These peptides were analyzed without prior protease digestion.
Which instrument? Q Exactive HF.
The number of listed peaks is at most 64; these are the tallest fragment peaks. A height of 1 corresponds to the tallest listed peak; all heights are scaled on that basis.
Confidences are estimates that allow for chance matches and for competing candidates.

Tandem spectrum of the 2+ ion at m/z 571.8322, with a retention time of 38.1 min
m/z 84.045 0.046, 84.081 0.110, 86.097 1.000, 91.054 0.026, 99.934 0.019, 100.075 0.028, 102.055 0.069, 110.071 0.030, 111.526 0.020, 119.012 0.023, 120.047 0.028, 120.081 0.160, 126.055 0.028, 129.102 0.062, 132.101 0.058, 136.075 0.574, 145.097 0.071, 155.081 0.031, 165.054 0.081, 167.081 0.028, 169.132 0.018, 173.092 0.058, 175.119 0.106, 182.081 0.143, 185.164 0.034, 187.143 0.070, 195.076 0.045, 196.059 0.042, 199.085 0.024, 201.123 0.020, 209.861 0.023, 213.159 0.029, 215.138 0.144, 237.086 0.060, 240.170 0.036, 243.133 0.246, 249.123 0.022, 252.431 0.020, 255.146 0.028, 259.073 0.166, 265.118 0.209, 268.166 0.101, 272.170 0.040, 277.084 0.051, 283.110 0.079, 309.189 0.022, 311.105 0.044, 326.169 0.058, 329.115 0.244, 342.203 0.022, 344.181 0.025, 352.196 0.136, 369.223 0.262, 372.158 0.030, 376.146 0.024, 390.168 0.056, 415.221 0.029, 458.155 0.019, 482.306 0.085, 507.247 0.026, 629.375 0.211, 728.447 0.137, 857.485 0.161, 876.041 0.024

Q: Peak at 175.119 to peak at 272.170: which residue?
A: Observed difference: 97.051. Matching residue: proline (P). Residue mass: 97.053.

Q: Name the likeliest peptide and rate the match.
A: ATIEVFLPPR (confidence 0.99)

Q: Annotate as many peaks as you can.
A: 84.045 E-H2O immonium, 86.097 L/I immonium, 102.055 E immonium, 120.081 F immonium, 145.097 a2, 155.081 b2-H2O, 173.092 b2, 175.119 y1, 187.143 int TI-CO, 215.138 int TI, 243.133 int IE, 255.146 y2-NH3, 268.166 b3-H2O, 272.170 y2, 326.169 int TIE-H2O, 342.203 int IEV, 344.181 int TIE, 352.196 y3-NH3, 369.223 y3, 415.221 b4, 482.306 y4, 629.375 y5, 728.447 y6, 857.485 y7

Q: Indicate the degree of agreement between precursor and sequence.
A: Calc. m/z 571.8320, error +0.3 ppm.